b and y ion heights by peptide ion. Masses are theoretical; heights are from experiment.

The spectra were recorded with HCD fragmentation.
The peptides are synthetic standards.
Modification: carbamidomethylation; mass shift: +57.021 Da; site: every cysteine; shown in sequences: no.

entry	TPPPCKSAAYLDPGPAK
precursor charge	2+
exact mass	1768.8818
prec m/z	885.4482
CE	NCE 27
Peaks
199.108/8.9 (b(2)), 315.203/4.4 (y(3)), 469.277/100.0 (y(5)), 584.304/2.2 (y(6)), 737.872/4.4 (y(14)²⁺), 786.398/66.7 (y(15)²⁺)
834.924/20.0 (y(16)²⁺), 931.488/2.2 (y(9)), 1073.508/2.2 (b(10)), 1089.557/4.4 (y(11)), 1301.620/46.7 (b(12)), 1474.736/6.7 (y(14))
1571.789/22.2 (y(15))

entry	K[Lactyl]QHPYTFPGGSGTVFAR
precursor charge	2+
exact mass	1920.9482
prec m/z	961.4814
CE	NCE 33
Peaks
175.119/48.6 (y(1)), 329.182/30.0 (b(2)), 466.241/100.0 (b(3)), 797.394/11.4 (y(15)²⁺), 948.490/78.0 (y(10)), 974.473/10.6 (b(7))
1095.558/23.5 (y(11)), 1196.606/28.8 (y(12)), 1456.722/83.6 (y(14))

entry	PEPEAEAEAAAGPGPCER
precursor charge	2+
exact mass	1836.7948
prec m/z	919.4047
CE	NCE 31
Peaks
175.119/10.0 (y(1)), 227.103/86.0 (b(2)), 304.162/4.0 (y(2)), 324.155/5.0 (b(3)), 453.198/15.0 (b(4)), 464.192/1.0 (y(3))
524.235/16.0 (b(5)), 561.245/11.0 (y(4)), 618.266/6.0 (y(5)), 653.278/16.0 (b(6)), 715.319/56.0 (y(6)), 724.315/11.0 (b(7))
772.341/100.0 (y(7)), 806.357/94.0 (y(16)²⁺), 843.378/77.0 (y(8)), 853.357/10.0 (b(8)), 870.878/1.0 (y(17)²⁺), 914.415/66.0 (y(9))
924.395/9.0 (b(9)), 985.452/69.0 (y(10)), 995.432/8.0 (b(10)), 1066.469/5.0 (b(11)), 1114.495/49.0 (y(11)), 1123.490/3.0 (b(12))
1185.532/60.0 (y(12)), 1314.574/33.0 (y(13)), 1385.611/33.0 (y(14)), 1514.654/8.0 (y(15)), 1611.707/25.0 (y(16))

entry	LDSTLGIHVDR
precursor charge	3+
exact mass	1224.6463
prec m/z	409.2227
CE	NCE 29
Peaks
175.119/24.0 (y(1)), 229.118/23.0 (b(2)), 263.640/27.0 (y(4)²⁺), 290.146/10.0 (y(2)), 320.182/7.0 (y(5)²⁺), 348.693/28.0 (y(6)²⁺)
389.214/22.0 (y(3)), 405.235/43.0 (y(7)²⁺), 455.759/20.0 (y(8)²⁺), 499.275/30.0 (y(9)²⁺), 526.273/67.0 (y(4)), 556.788/23.0 (y(10)²⁺)
639.357/18.0 (y(5)), 696.379/100.0 (y(6)), 809.463/34.0 (y(7)), 910.510/7.0 (y(8))

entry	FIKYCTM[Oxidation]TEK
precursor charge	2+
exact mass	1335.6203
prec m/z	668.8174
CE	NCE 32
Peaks
147.113/19.0 (y(1)), 261.160/24.0 (b(2)), 276.155/8.0 (y(2)), 377.203/14.0 (y(3)), 389.255/4.0 (b(3)), 524.238/6.0 (y(4))
538.741/100.0 (y(8)²⁺), 552.318/16.0 (b(4)), 595.283/16.0 (y(9)²⁺), 625.286/16.0 (y(5)), 712.349/2.0 (b(5)), 785.317/38.0 (y(6))
813.396/2.0 (b(6)), 948.380/90.0 (y(7)), 1061.479/2.0 (b(8)), 1076.475/62.0 (y(8)), 1189.559/2.0 (y(9))

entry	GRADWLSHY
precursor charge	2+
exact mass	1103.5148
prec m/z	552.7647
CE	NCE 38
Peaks
182.081/6.0 (y(1)), 214.130/8.0 (b(2)), 285.167/3.0 (b(3)), 293.640/2.0 (b(5)²⁺), 319.140/56.0 (y(2)), 350.182/2.0 (b(6)²⁺)
393.698/4.0 (b(7)²⁺), 400.194/100.0 (b(4)), 406.172/16.0 (y(3)), 462.228/6.0 (b(8)²⁺), 519.256/2.0 (y(4)), 524.254/1.0 (y(8)²⁺)
586.273/60.0 (b(5)), 699.357/53.0 (b(6)), 705.336/4.0 (y(5)), 786.389/97.0 (b(7)), 820.362/1.0 (y(6)), 891.400/3.0 (y(7))
923.448/4.0 (b(8))

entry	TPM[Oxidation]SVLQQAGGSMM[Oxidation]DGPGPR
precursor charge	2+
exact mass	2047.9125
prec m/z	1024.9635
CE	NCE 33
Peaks
175.119/5.9 (y(1)), 199.108/5.9 (b(2)), 272.172/4.2 (y(2)), 346.143/2.1 (b(3)), 426.246/8.5 (y(4)), 433.175/19.7 (b(4))
483.267/100.0 (y(5)), 532.244/18.6 (b(5)), 598.294/3.8 (y(6)), 645.328/10.0 (b(6)), 745.330/3.0 (y(7)), 773.386/6.9 (b(7))
876.370/2.5 (y(8)), 901.445/4.2 (b(8)), 963.402/5.4 (y(9)), 972.482/1.9 (b(9)), 974.440/3.4 (y(19)²⁺), 1020.424/11.9 (y(10))
1077.445/39.4 (y(11)), 1148.482/35.9 (y(12)), 1276.541/26.1 (y(13)), 1404.599/24.1 (y(14)), 1517.683/26.0 (y(15)), 1616.752/5.5 (y(16))
1703.784/3.4 (y(17))